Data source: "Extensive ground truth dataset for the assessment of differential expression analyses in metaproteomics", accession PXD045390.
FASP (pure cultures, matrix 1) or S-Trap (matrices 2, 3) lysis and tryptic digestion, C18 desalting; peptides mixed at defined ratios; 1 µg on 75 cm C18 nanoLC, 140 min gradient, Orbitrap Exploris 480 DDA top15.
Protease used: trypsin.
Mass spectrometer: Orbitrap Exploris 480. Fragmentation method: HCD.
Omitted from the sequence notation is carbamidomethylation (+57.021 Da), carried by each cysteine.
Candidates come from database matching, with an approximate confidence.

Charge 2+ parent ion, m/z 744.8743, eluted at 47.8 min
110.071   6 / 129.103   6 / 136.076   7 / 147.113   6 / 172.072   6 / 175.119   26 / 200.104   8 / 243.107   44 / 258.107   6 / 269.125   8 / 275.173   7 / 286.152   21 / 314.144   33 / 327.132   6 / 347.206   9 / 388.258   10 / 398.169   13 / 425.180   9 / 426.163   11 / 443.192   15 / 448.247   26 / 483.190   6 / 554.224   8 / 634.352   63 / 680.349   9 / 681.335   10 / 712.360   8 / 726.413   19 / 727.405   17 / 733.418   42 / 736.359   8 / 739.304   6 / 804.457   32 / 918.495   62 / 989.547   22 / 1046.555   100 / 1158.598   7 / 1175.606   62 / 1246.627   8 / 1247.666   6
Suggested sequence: AGNAEGANAVSVTTAR
Confidence in the match: secure
Not ruled out: none
Modifications: none; Monoisotopic mass: 1487.7328 Da; Error: +0.8 ppm; Cleavages seen: 11 of 15; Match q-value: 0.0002; Precursor neutral mass: 1487.734 Da
Interpreted peaks: int GN = 172.072 | y1 = 175.119 | b3 = 243.107 | int AEG = 258.107 | a4 = 286.152 | b4 = 314.144 | y3 = 347.206 | b5-H2O = 425.180 | b5-NH3 = 426.163 | b5 = 443.192 | y4 = 448.247 | b6-NH3 = 483.190 | b7-NH3 = 554.224 | y6 = 634.352 | y7 = 733.418 | precursor-NH3^2 = 736.359 | b9-NH3 = 739.304 | y8 = 804.457 | y9 = 918.495 | y10 = 989.547 | y11 = 1046.555 | y12-NH3 = 1158.598 | y12 = 1175.606 | y13 = 1246.627